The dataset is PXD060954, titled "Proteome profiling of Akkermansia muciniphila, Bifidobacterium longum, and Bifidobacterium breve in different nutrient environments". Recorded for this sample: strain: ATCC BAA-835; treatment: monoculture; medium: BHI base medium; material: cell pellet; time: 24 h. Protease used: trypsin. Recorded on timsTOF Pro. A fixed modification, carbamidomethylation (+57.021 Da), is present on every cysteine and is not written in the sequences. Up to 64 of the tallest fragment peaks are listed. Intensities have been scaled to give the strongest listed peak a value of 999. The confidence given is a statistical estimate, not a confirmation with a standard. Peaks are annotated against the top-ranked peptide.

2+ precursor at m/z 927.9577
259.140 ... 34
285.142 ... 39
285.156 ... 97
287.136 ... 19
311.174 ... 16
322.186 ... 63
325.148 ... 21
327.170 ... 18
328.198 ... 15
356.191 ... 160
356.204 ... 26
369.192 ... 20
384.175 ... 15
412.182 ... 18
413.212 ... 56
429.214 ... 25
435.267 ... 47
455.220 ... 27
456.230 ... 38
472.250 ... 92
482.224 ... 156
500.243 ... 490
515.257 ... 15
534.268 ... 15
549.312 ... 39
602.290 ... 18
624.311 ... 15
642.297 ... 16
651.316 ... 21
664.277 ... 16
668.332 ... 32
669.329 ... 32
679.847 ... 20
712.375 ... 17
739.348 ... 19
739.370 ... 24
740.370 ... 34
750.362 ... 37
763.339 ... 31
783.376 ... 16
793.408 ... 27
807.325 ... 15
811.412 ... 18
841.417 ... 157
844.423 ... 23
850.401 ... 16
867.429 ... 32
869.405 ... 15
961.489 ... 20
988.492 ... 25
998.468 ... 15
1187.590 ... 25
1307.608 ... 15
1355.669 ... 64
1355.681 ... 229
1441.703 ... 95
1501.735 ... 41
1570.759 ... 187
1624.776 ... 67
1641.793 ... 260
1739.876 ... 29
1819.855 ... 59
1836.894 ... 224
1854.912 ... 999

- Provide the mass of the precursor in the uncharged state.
  In daltons, 1853.901, from (m/z − 1.00728) × 2.

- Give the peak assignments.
  285.156 = b3 | 287.136 = AAGS internal | 322.186 = y2 | 328.198 = a4 | 356.191 = b4 | 413.212 = b5 | 435.267 = y3 | 472.250 = a6 | 500.243 = b6 | 515.257 = PAAQF internal | 549.312 = y4 | 668.332 = b8 | 669.329 = y11-H2O(2+) | 739.370 = b9 | 750.362 = y13(2+) | 841.417 = y6 | 850.401 = b10-NH3 | 867.429 = b10 | 988.492 = y7 | 1187.590 = y9 | 1355.669 = y11 | 1570.759 = y14 | 1624.776 = y15-NH3 | 1641.793 = y15 | 1854.912 = precursor

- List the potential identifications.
  NVAAGSPAAQFYENLFR
ID confidence: 0.99

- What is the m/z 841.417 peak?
  The ion y6 gives the peak at m/z 841.417; it corresponds to the last 6 residues (YENLFR), charge 1+.

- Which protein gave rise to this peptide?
  Outer membrane autotransporter barrel domain protein (Amuc_0687, B2UPY9), residues 683 to 699.

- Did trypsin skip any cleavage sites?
  No missed sites.

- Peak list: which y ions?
  y2, y3, y4, y6, y7, y9, y11, y13, y14 and y15.